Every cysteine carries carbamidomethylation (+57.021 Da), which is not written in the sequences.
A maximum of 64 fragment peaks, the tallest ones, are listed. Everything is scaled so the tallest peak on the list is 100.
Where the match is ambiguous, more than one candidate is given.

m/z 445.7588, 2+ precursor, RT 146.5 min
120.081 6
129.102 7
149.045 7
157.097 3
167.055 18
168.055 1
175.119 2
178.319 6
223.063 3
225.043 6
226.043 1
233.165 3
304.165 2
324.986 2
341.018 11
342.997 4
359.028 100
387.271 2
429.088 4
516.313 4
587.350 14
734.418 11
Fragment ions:
m/z 120.081: imm. F
m/z 129.102: a2+
m/z 157.097: b2+
m/z 175.119: y1+
m/z 304.165: b3+
m/z 516.313: b5+
m/z 587.350: b6+
m/z 734.418: y6+
Top candidate: VGFVLAER (confidence 0.99)
Theoretical neutral mass: 889.5022 Da
Precursor error: +1.0 ppm
Intensity explained: 23%
Bond coverage: 5 of 7
Neutral mass: 889.503 Da
Residues whose order the peaks leave open: V1-G2, V4-L5

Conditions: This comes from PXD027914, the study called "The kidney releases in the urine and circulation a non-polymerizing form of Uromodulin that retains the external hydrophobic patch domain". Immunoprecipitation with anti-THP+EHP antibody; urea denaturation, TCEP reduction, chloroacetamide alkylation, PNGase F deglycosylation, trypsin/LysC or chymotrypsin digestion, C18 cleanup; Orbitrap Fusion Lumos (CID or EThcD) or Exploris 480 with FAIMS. The sample: organism: Homo sapiens; method: Orbitrap Fusion Lumos, trypsin digest, EThcD. The peptides come from proteins digested with trypsin. The spectra were recorded with HCD fragmentation.